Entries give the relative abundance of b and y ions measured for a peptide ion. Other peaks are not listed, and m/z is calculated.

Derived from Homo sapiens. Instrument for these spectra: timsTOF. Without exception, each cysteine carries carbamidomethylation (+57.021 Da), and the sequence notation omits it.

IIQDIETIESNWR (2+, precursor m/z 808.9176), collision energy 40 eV
355.234 [635] "b3"
470.261 [881] "b4"
475.241 [500] "y3"
562.273 [323] "y4"
583.345 [417] "b5"
691.316 [676] "y5"
712.388 [247] "b6"
804.400 [623] "y6"
813.435 [247] "b7"
905.448 [999] "y7"
926.519 [452] "b8"
1034.490 [552] "y8"
1147.574 [311] "y9"
1262.601 [241] "y10"

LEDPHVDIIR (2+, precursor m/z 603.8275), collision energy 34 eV
243.134 [246] "b2"
288.203 [82] "y2"
358.161 [147] "b3"
401.287 [540] "y3"
455.214 [145] "b4"
516.314 [262] "y4"
592.273 [108] "b5"
615.382 [967] "y5"
691.341 [218] "b6"
752.441 [437] "y6"
806.368 [147] "b7"
849.494 [999] "y7"
919.452 [147] "b8"
964.521 [268] "y8"
1032.536 [95] "b9"
1093.564 [123] "y9"

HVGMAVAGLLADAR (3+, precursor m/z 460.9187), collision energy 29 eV
237.135 [113] "b2"
246.156 [160] "y2"
294.156 [218] "b3"
329.698 [188] "y6²⁺"
361.183 [146] "y3"
425.197 [301] "b4"
432.220 [251] "y4"
496.234 [999] "b5"
545.304 [914] "y5"
568.300 [101] "b12²⁺"
595.302 [206] "b6"
658.388 [249] "y6"
666.339 [144] "b7"
715.410 [216] "y7"
723.361 [330] "b8"
786.447 [579] "y8"
836.445 [164] "b9"

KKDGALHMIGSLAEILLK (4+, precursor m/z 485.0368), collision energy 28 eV
260.197 [611] "y2"
373.281 [485] "y3"
375.716 [507] "b7²⁺"
441.237 [567] "b8²⁺"
486.365 [999] "y4"
526.289 [768] "b10²⁺"
569.805 [581] "b11²⁺"
613.367 [462] "b6"
615.408 [820] "y5"
626.348 [634] "b12²⁺"
686.445 [663] "y6"
750.426 [291] "b7"
799.529 [544] "y7"
881.466 [201] "b8"
943.582 [231] "y9"
1138.604 [171] "b11"

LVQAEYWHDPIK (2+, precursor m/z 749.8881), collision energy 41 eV
341.218 [367] "b3"
357.250 [999] "y3"
412.255 [244] "b4"
472.277 [489] "y4"
609.336 [330] "y5"
704.361 [276] "b6"
795.415 [648] "y6"
890.441 [175] "b7"
958.478 [664] "y7"
1087.521 [154] "y8"
1142.526 [175] "b9"
1158.558 [207] "y9"
1286.616 [106] "y10"

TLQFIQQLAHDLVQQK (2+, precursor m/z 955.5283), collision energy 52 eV
343.198 [493] "b3"
490.266 [541] "b4"
502.298 [999] "y4"
603.350 [590] "b5"
615.382 [842] "y5"
730.409 [770] "y6"
731.409 [578] "b6"
859.467 [746] "b7"
867.468 [602] "y7"
938.505 [686] "y8"
1051.589 [842] "y9"

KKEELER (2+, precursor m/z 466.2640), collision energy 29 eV
417.246 [550] "y3"
515.282 [378] "b4"
546.288 [479] "y4"
675.331 [798] "y5"
757.409 [142] "b6"
803.426 [999] "y6"